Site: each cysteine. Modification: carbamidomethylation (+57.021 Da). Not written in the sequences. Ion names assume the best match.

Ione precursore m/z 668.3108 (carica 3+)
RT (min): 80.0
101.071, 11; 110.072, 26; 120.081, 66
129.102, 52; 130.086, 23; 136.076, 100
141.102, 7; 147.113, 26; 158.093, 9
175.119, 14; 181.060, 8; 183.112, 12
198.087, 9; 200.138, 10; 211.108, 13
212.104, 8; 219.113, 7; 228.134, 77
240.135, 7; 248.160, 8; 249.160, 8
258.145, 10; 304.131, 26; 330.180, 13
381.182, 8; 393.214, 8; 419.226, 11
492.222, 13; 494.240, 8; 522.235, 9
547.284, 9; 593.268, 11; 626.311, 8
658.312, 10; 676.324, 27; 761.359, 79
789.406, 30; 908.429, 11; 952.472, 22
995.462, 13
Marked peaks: 101.071 (Imm-Q) | 120.081 (Imm-F) | 129.102 (y1-H2O) | 130.086 (y1-NH3) | 136.076 (Imm-Y) | 147.113 (y1) | 219.113 (int(FA)) | 240.135 (b3-CH4SO) | 248.160 (y2) | 304.131 (b3) | 419.226 (y4) | 494.240 (a5) | 522.235 (b5) | 547.284 (y5) | 658.312 (y6-H2O) | 676.324 (y6) | 789.406 (y7) | 952.472 (y8)
Putative peptide: M[Oxidation]GVFAQADGSAYIEQGNTK (99%)
Monoisotopic mass: 2001.9102 Da
Intensity explained: 55%
Backbone bonds with an ion: 9 of 18
Observed mass: 2001.911 Da
Residues whose order the peaks leave open: M1-V3, F4-A5, Q6-A11, G16-N17

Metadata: Source species: Homo sapiens. The sample: strain: HUVEC (primary human umbilical vein endothelial cells); material: endothelial cells; treatment: interleukin 1-beta; extract: nuclear protein fraction; method: label-free DDA, Q Exactive. Proteolytic enzyme: trypsin. Fragmentation technique: HCD.